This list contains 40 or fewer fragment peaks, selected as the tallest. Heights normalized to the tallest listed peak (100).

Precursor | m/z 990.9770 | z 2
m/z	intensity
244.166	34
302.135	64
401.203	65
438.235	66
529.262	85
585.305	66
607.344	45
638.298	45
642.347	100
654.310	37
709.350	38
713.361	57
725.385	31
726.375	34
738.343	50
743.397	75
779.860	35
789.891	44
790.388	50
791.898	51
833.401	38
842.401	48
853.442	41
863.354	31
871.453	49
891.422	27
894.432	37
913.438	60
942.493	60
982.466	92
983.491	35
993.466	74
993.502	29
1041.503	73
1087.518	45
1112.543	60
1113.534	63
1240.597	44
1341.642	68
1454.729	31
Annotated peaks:
244.17	y2
607.34	y5
1087.52	y9
789.89	y14²⁺
833.40	y15²⁺
738.34	b7
894.43	b9
982.47	precursor-NH3²⁺
790.39	y14²⁺+i
Putative IDs: {"SIDSPHTGVMAYDLSYPK": 0.90}
Mass error: +4.8 ppm | From protein: Carboxypeptidase Q (EDS130_LOCUS1901, A0A813NVR9) | Residues whose order the peaks leave open: S1-D3, P5-T7, G8-V9, M10-D13, L14-Y16, P17-K18

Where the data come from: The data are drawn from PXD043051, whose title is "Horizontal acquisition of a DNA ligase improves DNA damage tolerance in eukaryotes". Organism of origin: Adineta vaga. Conditions of this sample: material: whole animal soluble protein extract. Proteolytic enzyme: trypsin. MS instrument: timsTOF Pro.